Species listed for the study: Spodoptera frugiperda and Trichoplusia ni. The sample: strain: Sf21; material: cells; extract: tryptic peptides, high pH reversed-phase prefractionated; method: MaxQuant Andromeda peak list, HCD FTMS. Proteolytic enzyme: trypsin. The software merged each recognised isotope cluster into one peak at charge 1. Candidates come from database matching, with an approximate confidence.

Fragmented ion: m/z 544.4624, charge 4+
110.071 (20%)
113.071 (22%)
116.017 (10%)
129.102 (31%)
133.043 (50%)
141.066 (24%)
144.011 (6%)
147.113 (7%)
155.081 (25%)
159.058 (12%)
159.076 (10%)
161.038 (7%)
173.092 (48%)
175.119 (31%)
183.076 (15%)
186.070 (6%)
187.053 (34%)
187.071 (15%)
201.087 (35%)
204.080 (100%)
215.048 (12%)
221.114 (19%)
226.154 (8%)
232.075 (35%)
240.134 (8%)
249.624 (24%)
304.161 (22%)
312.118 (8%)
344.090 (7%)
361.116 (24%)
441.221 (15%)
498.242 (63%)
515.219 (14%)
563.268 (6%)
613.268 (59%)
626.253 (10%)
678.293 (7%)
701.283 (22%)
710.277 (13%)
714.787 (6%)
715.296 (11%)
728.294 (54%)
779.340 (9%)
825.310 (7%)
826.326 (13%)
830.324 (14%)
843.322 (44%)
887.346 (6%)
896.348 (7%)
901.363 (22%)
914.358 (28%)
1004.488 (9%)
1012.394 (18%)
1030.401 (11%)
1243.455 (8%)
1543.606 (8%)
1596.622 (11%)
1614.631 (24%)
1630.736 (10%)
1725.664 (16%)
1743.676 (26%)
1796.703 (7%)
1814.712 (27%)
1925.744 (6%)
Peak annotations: 175.119 -> y1, 304.161 -> y2, 441.221 -> y3, 221.114 -> y3^2, 498.242 -> y4, 249.624 -> y4^2, 613.268 -> y5, 728.294 -> y6, 843.322 -> y7, 914.358 -> y8, 714.787 -> y13^2, 1543.606 -> y14, 1614.631 -> y15, 1743.676 -> y16, 1814.712 -> y17, 232.075 -> b2, 361.116 -> b3, 710.277 -> y6-H2O, 825.310 -> y7-H2O, 896.348 -> y8-H2O, 1596.622 -> y15-H2O, 1725.664 -> y16-H2O, 1796.703 -> y17-H2O, 1925.744 -> y18-H2O, 1243.455 -> b12-H2O, 133.043 -> a1, 204.080 -> a2, 159.076 -> internal-AD-CO, 173.092 -> internal-AE-CO, 183.076 -> internal-AE-H2O, 187.071 -> internal-AD, 201.087 -> internal-AE, 110.071 -> imm. H
First choice: C[Carbamidomethyl]AEAEADRGDADADDDGHER (confidence 0.99)
Chemical formula: C81H123N29O40S | Mass error: +0.1 ppm | Backbone bonds with an ion: 14 of 19 | Order not shown by the fragments: C1-A2, R8-D12